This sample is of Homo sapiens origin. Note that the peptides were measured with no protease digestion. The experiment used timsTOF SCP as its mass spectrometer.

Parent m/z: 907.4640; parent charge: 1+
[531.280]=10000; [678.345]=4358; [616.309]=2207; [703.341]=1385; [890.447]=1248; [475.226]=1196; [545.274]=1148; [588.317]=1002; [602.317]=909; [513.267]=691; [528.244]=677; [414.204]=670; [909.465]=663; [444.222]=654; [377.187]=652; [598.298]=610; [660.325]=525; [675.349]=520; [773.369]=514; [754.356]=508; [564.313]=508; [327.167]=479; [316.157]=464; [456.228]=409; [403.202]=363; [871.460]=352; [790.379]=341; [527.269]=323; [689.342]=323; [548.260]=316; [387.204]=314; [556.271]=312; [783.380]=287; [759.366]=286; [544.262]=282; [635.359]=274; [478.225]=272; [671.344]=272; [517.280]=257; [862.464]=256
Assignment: TQFPAASSV
Est. probability: 0.99
Also possible: none
Matched intensity: 77%; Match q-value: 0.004; Taxon: Homo sapiens; Precursor neutral mass: 906.457 Da; Order taken from the database: T1-Q2, P4-A5
Annotation:
[531.280]=10000 <y6>; [678.345]=4358 <y7>; [616.309]=2207 <b6>; [703.341]=1385 <b7>; [890.447]=1248 <parent-17>; [475.226]=1196 <?>; [545.274]=1148 <b5>; [588.317]=1002 <a6>; [602.317]=909 <?>; [513.267]=691 <y6-18>; [528.244]=677 <b5-17>; [414.204]=670 <internal PAASS>; [909.465]=663 <?>; [444.222]=654 <internal QFPA>; [377.187]=652 <b3>; [598.298]=610 <b6-18>; [660.325]=525 <y7-18>; [675.349]=520 <a7>; [773.369]=514 <?>; [754.356]=508 <?>; [564.313]=508 <?>; [327.167]=479 <internal PAAS>; [316.157]=464 <?>; [456.228]=409 <b4-18>; [403.202]=363 <?>; [871.460]=352 <?>; [790.379]=341 <b8>; [527.269]=323 <b5-18>; [689.342]=323 <?>; [548.260]=316 <?>; [387.204]=314 <internal FPAA>; [556.271]=312 <?>; [783.380]=287 <?>; [759.366]=286 <?>; [544.262]=282 <?>; [635.359]=274 <?>; [478.225]=272 <?>; [671.344]=272 <?>; [517.280]=257 <a5>; [862.464]=256 <?>